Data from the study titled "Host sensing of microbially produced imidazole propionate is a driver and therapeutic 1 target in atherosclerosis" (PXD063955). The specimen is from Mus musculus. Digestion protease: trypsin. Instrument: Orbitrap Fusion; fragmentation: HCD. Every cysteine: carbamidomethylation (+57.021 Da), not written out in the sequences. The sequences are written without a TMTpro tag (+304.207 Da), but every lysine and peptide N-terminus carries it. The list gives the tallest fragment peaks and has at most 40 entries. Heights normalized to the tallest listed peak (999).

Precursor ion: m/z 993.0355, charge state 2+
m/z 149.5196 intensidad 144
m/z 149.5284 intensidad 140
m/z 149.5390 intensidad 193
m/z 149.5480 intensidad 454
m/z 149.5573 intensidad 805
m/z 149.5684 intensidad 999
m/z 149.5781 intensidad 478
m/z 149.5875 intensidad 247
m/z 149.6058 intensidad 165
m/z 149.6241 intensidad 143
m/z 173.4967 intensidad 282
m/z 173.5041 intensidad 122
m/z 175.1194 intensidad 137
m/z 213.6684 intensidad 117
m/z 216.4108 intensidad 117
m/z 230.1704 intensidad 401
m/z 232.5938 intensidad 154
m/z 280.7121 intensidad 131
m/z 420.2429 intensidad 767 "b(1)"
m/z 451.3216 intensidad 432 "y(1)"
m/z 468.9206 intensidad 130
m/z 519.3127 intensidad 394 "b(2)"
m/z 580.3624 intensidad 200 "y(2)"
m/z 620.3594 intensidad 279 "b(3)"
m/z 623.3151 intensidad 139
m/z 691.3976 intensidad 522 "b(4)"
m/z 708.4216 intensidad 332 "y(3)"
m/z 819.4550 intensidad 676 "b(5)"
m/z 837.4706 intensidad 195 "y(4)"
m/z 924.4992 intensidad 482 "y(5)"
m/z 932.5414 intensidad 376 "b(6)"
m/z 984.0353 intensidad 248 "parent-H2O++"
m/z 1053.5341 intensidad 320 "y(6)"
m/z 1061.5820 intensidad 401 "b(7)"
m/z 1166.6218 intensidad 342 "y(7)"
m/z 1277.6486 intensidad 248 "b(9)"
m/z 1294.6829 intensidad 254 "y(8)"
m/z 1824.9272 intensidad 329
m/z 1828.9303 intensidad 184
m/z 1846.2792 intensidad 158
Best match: DVTAQLESEQEK [99%]
Mods: only the fixed ones
Formula: C72[13C]14H143N17[15N]4O31
Calculated monoisotopic mass: 1984.0610 Da
Precursor error: -2.3 ppm
Matched intensity: 51%
Protein: Hyaluronan mediated motility receptor (Hmmr, Q00547)
Species: Mus musculus